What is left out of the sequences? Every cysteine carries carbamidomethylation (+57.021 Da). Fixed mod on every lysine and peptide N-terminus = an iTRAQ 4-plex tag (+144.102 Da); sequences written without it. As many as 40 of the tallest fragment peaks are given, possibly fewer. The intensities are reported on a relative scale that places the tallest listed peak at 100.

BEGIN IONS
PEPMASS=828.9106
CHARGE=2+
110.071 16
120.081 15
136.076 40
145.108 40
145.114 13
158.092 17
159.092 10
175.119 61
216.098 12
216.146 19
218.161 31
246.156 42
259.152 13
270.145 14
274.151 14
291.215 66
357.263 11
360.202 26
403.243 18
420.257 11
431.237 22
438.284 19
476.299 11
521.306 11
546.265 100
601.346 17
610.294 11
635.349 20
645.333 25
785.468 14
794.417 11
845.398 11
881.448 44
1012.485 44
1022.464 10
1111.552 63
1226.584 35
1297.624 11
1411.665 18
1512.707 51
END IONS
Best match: TNADVMSALSQGYR
Posterior probability: 99%
Modified residues: only the fixed ones
Backbone bonds with an ion: 9 of 13
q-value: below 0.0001
From protein: Tyrosine-protein kinase Lyn (Lyn, P25911)
Location: 448-461
Precursor neutral mass: 1655.807 Da
Order not fixed by the main ion series: A8-L9, S10-Y13
Fragment matches:
imm Y 136.08
intact tag 145.11
y1-NH3 158.09
y1 175.12
int(SQ) 216.10
a1 218.16
b1 246.16
b2 360.20
a3 403.24
b3 431.24
b4 546.27
y5 610.29
b5 645.33
y7 794.42
b7-H2O 845.40
y8 881.45
y9 1012.49
y10 1111.55
y11 1226.58
y12 1297.62
y13 1411.67

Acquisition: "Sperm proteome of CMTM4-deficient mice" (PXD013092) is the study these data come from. Sample source (organism): Mus musculus. Recorded for this sample: material: sperm; itraq mix: Cmtm4 knockout and wild type. Protease for the digest: trypsin. Measured on Q Exactive.